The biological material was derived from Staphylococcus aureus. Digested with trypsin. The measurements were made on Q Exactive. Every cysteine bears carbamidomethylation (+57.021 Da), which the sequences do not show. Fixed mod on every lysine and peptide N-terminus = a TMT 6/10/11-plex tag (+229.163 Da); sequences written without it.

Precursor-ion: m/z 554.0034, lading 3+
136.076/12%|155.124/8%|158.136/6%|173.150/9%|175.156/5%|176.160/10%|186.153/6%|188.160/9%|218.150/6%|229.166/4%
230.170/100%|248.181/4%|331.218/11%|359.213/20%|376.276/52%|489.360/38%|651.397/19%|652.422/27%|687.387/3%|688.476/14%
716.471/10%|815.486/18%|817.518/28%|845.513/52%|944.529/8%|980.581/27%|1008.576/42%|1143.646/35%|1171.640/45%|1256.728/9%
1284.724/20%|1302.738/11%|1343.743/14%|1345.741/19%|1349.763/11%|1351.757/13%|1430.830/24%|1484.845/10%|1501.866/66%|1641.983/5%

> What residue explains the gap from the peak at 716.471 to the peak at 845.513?
The interval measures 129.042 and matches glutamate (E), residue mass 129.043.

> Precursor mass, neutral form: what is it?
By the relation M = (m/z − 1.00728) × 3, M is 1658.988 Da.

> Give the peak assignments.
{"y1": 376.276, "y2": 489.360, "y3": 652.422, "y4": 815.486, "y5": 944.529, "y6^2": 651.397, "b1": 359.213, "b2": 716.471, "b3": 845.513, "b4": 1008.576, "b5": 1171.640, "b6": 1284.724, "a1": 331.218, "a2": 688.476, "a3": 817.518, "a4": 980.581, "a5": 1143.646, "a6": 1256.728, "immonium Y": 136.076, "cleaved tag": 230.170}

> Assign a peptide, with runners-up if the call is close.
EKEYYLK
ID confidence: 99%
Not ruled out: none

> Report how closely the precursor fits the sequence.
The deviation from the calculated m/z of 554.0023 is +1.9 ppm.

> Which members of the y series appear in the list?
y1, y2, y3, y4, y5 and y6.

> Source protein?
Transcriptional regulator SarA (sarA, P0C1U6), residues 48 to 54; it is shared, with other genes numbering 2.